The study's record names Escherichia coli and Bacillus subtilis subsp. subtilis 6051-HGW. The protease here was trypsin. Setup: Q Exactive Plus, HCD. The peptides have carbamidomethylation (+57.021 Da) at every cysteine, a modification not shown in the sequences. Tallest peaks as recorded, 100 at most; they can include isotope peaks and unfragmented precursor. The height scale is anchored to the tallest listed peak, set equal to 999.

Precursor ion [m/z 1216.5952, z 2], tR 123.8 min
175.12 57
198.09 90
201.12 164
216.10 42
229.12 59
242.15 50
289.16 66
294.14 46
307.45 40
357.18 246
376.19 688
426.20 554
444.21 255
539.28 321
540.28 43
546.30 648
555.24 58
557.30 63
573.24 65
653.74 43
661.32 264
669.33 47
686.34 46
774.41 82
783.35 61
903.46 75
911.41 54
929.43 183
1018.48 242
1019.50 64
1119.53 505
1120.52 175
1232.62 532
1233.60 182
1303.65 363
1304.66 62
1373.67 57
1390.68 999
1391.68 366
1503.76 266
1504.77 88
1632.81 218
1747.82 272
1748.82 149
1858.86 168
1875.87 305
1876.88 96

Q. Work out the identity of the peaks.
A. 175.12 is y1 +R, 289.16 is y2 +N, 376.19 is y3 +S, 546.30 is y5 +GI, 661.32 is y6 +D, 774.41 is y7 +I, 903.46 is y8 +E, 1018.48 is y9 +D, 1119.53 is y10 +T, 1232.62 is y11 +L, 1303.65 is y12 +A, 1390.68 is y13 +S, 1503.76 is y14 +I, 1632.81 is y15 +E, 1747.82 is y16 +D, 1875.87 is y17 +Q, 229.12 is b2 +DL, 357.18 is b3 +Q, 444.21 is b4 +S, 557.30 is b5 +I, 929.43 is b8 +QDE, 1373.67 is y13-NH3, 1858.86 is y17-NH3, 426.20 is b4-H2O, 539.28 is b5-H2O, 783.35 is b7-NH3, 911.41 is b8-H2O, 201.12 is a2, 198.09 is internal-QS-H2O, 216.10 is internal-QS, 242.15 is internal-LQ, 1304.66 is y12+i, 1391.68 is y13+i, 1504.77 is y14+i, 1748.82 is y16+i, 1876.88 is y17+i

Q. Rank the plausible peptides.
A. DLQSIQDEISALTDEIDGISNR [secure]